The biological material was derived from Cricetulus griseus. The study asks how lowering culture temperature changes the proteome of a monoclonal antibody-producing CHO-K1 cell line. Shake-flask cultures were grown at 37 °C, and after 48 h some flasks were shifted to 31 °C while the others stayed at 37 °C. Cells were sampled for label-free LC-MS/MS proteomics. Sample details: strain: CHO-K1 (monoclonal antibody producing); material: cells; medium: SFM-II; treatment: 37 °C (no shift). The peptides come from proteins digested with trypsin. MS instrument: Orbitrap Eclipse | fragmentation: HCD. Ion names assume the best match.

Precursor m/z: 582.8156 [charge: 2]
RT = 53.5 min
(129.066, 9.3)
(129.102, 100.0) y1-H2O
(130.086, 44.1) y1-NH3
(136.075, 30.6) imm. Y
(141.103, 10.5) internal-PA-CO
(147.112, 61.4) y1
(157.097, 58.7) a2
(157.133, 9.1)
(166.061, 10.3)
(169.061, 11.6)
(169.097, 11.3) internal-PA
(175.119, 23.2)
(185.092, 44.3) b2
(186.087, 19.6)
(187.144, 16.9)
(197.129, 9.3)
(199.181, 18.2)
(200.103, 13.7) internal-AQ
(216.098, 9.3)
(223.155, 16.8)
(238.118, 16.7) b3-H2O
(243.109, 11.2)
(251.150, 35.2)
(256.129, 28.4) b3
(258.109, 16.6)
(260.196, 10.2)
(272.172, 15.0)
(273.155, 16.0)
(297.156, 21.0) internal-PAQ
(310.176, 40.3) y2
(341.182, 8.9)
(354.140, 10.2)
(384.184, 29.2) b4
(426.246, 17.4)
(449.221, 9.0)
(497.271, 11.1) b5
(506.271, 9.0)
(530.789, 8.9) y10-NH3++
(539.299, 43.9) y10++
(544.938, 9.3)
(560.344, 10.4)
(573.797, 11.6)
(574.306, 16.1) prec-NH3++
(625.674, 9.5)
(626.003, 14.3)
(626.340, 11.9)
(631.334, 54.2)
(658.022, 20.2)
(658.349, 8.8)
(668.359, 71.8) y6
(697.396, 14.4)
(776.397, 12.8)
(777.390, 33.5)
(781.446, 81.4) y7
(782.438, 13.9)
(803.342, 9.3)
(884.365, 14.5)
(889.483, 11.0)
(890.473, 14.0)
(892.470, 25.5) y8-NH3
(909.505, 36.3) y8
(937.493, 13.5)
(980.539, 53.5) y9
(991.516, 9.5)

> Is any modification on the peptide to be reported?
No, none.

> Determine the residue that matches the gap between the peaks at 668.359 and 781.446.
The residue mass of leucine or isoleucine (L/I) is 113.084, which matches the gap of 113.087.

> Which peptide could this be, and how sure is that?
SPAQLGSTIYK (high)

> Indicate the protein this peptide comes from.
Succinate--CoA ligase [ADP/GDP-forming] subunit alpha, mitochondrial (Suclg1, A0A8C2LLF2), residues 328 to 338.

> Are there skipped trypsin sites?
No site was missed.